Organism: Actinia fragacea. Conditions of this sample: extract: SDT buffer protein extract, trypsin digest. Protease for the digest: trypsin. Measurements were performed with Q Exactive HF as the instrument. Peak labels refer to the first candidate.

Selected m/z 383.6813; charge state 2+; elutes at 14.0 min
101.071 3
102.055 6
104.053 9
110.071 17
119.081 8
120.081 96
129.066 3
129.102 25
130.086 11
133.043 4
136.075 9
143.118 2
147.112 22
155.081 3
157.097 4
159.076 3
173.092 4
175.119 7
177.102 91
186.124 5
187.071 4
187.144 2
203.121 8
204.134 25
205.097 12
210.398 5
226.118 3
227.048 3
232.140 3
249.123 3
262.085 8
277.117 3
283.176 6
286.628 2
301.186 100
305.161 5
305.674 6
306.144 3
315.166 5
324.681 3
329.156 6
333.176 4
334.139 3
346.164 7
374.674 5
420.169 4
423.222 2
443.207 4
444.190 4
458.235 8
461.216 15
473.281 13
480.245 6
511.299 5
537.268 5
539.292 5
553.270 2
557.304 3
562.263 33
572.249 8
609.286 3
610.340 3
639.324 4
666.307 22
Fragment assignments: y1 +K at 147.11 | y2 +G at 204.13 | y3 +P at 301.19 | y4 +C(cam) at 461.22 | y5 +T at 562.26 | b2 +GF at 205.10 | b3 +T at 306.14 | y1-H2O at 129.10 | y1-NH3 at 130.09 | y2-H2O at 186.12 | y3-H2O at 283.18 | y4-H2O at 443.21 | y4-NH3 at 444.19 | y6-H2O²⁺ at 346.16 | a2 at 177.10 | precursor-H2O²⁺ at 374.67 | internal PG at 155.08 | internal FT at 249.12 | internal TC(cam) at 262.09 | immonium F at 120.08 | immonium C(cam) at 133.04
Potential peptides:
* GFTC(cam)PGK (prob. 0.98)
Formula: C33H51N9O10S; Precursor mass error: +0.1 ppm; Bonds covered: 5 of 6; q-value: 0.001; Measured neutral mass: 765.348 Da; Stretches of unproven order: G1-F2